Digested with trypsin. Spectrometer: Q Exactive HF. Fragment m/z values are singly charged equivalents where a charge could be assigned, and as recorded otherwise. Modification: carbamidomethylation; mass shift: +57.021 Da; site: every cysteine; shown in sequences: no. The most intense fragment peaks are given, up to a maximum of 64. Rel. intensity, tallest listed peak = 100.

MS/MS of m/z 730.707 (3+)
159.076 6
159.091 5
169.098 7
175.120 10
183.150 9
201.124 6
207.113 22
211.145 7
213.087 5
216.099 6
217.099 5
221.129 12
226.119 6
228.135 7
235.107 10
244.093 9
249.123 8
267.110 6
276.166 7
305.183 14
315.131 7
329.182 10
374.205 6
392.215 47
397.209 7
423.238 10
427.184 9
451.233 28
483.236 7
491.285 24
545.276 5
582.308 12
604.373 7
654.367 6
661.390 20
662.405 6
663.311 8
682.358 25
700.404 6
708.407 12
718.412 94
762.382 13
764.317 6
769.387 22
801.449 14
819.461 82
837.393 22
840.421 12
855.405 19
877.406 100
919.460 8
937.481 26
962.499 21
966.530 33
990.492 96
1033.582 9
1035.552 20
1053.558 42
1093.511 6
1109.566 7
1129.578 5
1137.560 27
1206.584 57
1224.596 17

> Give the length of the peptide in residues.
Residue count: 21.

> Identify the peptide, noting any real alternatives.
LAEHPDVDLFSFTGGLVSGTK
Probability: 99%

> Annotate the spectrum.
877.406 b8, 990.492 b9, 718.412 y8, 819.461 y9, 1206.584 b11-18, 392.215 y4, 1053.558 y11, 966.530 y10, 451.233 b4, 1137.560 b10, 491.285 y5, 207.113 internal FS-28, 962.499 a9, 1035.552 y11-18, 661.390 y7, 1224.596 b11, 305.183 y3, 801.449 y9-18, 762.382 b7, 221.129 internal FT-28, 423.238 a4, 235.107 internal FS, 329.182 internal TGGL, 427.184 internal PDVD, 663.311 b6, 249.123 internal FT, 1109.566 a10, 604.373 y6, 228.135 internal GGL, 267.110 internal EH, 159.076 internal TG, 226.119 b4^2, 700.404 y8-18, 216.099 internal TGG, 374.205 y4-18, 217.099 internal FS-18, 213.087 internal PD